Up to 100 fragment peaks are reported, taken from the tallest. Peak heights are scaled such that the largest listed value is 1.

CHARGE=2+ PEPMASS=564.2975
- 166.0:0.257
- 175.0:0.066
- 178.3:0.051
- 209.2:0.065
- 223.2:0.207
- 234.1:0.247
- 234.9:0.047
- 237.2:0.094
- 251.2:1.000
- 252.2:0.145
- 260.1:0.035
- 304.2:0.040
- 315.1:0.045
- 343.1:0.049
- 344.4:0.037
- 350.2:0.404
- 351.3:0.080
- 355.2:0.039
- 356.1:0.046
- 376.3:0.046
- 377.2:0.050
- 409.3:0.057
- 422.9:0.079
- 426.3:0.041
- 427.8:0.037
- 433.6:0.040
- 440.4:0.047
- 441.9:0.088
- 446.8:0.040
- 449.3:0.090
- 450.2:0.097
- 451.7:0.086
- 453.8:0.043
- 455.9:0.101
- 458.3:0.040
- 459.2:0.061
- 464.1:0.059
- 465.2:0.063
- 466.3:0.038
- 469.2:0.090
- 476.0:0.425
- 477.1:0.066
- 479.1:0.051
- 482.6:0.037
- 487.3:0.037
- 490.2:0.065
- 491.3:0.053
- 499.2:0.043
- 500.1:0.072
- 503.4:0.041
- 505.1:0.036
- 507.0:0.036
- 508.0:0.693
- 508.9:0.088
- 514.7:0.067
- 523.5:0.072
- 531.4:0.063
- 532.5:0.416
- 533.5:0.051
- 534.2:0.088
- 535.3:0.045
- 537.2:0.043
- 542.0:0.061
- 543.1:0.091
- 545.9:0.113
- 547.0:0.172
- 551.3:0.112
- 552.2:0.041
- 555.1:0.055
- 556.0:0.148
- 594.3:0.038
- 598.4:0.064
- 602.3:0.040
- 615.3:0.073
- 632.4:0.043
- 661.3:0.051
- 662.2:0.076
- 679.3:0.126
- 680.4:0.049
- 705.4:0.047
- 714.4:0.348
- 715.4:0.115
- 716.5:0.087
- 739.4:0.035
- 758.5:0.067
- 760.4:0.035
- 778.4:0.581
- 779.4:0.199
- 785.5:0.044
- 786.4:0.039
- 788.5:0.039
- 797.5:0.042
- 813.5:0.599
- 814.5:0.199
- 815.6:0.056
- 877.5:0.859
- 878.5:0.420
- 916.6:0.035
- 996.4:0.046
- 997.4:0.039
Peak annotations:
551.3 y4
679.3 y5
778.4 y6
877.5 y7
508.0 y8 2+
251.2 b2
350.2 b3
449.3 b4
705.4 b6
534.2 y4-NH3
661.3 y5-H2O
760.4 y6-H2O
223.2 a2
351.3 b3 M+1
552.2 y4 M+1
680.4 y5 M+1
779.4 y6 M+1
878.5 y7 M+1
Proposed sequence: LHVVQQM[Oxidation]EK
Reliability: 99%
Lower-ranked matches: none
Precursor error: -0.0 ppm | Explained intensity: 42% | Measured neutral mass: 1126.580 Da

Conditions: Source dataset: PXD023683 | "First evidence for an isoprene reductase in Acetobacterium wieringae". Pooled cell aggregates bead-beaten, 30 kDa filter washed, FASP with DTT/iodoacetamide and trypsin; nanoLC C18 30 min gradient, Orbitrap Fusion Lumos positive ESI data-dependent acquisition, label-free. Proteins were proteolysed with trypsin. Tandem mass spectra were obtained on Orbitrap Fusion Lumos by means of HCD fragmentation. Low-resolution MS/MS; allow 0.5 m/z on fragment masses.